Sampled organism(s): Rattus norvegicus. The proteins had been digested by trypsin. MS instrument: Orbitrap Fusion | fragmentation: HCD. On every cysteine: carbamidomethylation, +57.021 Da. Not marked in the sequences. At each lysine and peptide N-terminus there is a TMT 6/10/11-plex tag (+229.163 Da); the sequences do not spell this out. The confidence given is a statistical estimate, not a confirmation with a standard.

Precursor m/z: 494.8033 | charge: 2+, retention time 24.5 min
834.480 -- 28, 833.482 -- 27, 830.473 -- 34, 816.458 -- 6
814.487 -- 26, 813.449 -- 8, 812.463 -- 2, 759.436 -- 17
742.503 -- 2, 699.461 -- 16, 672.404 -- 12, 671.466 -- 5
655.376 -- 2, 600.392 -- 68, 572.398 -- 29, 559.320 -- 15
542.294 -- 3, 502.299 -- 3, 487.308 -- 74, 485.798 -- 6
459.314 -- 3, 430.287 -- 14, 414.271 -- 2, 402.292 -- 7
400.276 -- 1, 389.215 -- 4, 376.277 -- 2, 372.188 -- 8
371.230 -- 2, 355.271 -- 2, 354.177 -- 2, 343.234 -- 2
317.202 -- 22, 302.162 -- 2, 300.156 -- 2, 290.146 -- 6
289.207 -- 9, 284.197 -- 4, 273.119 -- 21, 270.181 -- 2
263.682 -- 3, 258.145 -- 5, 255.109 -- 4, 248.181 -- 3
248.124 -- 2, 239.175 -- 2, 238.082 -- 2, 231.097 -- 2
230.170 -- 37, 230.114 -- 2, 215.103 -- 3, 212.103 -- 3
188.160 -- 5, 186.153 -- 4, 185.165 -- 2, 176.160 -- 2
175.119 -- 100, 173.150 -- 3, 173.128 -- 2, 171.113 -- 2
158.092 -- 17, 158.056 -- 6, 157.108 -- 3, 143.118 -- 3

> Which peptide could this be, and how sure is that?
SLGLVDR
P(correct): 0.99

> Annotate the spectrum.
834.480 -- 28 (n/a), 833.482 -- 27 (n/a), 830.473 -- 34 (n/a), 816.458 -- 6 (n/a)
814.487 -- 26 (b6), 813.449 -- 8 (n/a), 812.463 -- 2 (n/a), 759.436 -- 17 (n/a)
742.503 -- 2 (n/a), 699.461 -- 16 (b5), 672.404 -- 12 (y6), 671.466 -- 5 (a5)
655.376 -- 2 (y6-NH3), 600.392 -- 68 (b4), 572.398 -- 29 (a4), 559.320 -- 15 (y5)
542.294 -- 3 (y5-NH3), 502.299 -- 3 (y4), 487.308 -- 74 (b3), 485.798 -- 6 (parent-H2O^2)
459.314 -- 3 (a3), 430.287 -- 14 (b2), 414.271 -- 2 (n/a), 402.292 -- 7 (a2)
400.276 -- 1 (n/a), 389.215 -- 4 (y3), 376.277 -- 2 (n/a), 372.188 -- 8 (y3-NH3)
371.230 -- 2 (n/a), 355.271 -- 2 (n/a), 354.177 -- 2 (n/a), 343.234 -- 2 (n/a)
317.202 -- 22 (b1), 302.162 -- 2 (n/a), 300.156 -- 2 (n/a), 290.146 -- 6 (y2)
289.207 -- 9 (a1), 284.197 -- 4 (internal LGL), 273.119 -- 21 (y2-NH3), 270.181 -- 2 (internal GLV)
263.682 -- 3 (n/a), 258.145 -- 5 (n/a), 255.109 -- 4 (n/a), 248.181 -- 3 (n/a)
248.124 -- 2 (n/a), 239.175 -- 2 (n/a), 238.082 -- 2 (n/a), 231.097 -- 2 (n/a)
230.170 -- 37 (whole tag), 230.114 -- 2 (n/a), 215.103 -- 3 (internal VD), 212.103 -- 3 (n/a)
188.160 -- 5 (n/a), 186.153 -- 4 (n/a), 185.165 -- 2 (n/a), 176.160 -- 2 (n/a)
175.119 -- 100 (y1), 173.150 -- 3 (n/a), 173.128 -- 2 (n/a), 171.113 -- 2 (internal LG)
158.092 -- 17 (y1-NH3), 158.056 -- 6 (n/a), 157.108 -- 3 (y1-H2O), 143.118 -- 3 (internal LG-CO)

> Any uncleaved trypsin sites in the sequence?
None present.

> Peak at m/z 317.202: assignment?
The signal at m/z 317.202 is annotated b1: the first residue (S), charge 1+.